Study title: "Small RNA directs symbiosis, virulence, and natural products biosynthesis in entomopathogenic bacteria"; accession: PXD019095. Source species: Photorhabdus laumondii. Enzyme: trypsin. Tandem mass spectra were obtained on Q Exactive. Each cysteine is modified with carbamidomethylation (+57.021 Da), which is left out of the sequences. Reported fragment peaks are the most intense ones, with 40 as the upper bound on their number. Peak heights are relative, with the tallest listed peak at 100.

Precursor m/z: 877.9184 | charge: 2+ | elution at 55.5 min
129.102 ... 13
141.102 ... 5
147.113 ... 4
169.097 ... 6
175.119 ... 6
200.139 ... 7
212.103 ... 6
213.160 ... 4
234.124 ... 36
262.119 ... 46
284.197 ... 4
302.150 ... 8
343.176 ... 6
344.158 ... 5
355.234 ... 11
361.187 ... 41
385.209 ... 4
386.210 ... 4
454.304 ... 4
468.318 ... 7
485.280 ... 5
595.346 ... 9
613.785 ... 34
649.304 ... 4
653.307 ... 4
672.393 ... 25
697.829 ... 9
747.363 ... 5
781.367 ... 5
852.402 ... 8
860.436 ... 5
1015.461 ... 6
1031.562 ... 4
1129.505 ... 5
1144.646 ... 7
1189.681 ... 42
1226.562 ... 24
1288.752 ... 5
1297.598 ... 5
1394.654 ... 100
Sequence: NFVPAPNYAQAFMER 0.99
Chemical formula: C80H115N21O22S
Precursor mass error: -1.4 ppm
Cleavages seen: 10 of 14
From protein: RNA helicase (hrpA, A0A6L9JGR8)
Protein positions: 864-878
Order not fixed by the main ion series: N1-F2, A11-E14
Explained peaks: 175.119 [y1], 653.307 [y5], 781.367 [y6], 852.402 [y7], 1015.461 [y8], 1129.505 [y9], 1226.562 [y10], 613.785 [y10 2+], 1297.598 [y11], 649.304 [y11 2+], 1394.654 [y12], 697.829 [y12 2+], 747.363 [y13 2+], 262.119 [b2], 361.187 [b3], 343.176 [b3-H2O], 344.158 [b3-NH3], 234.124 [a2], 141.102 [int(PA-CO)], 169.097 [int(PA)], 212.103 [int(PN)]
Probable co-eluting peptide: VIAALVPQLNVVHNIR (2+, m/z 878.53): 213.160 [b2], 284.197 [b3], 355.234 [b4], 468.318 [b5], 1189.681 [y10], 1288.752 [y11]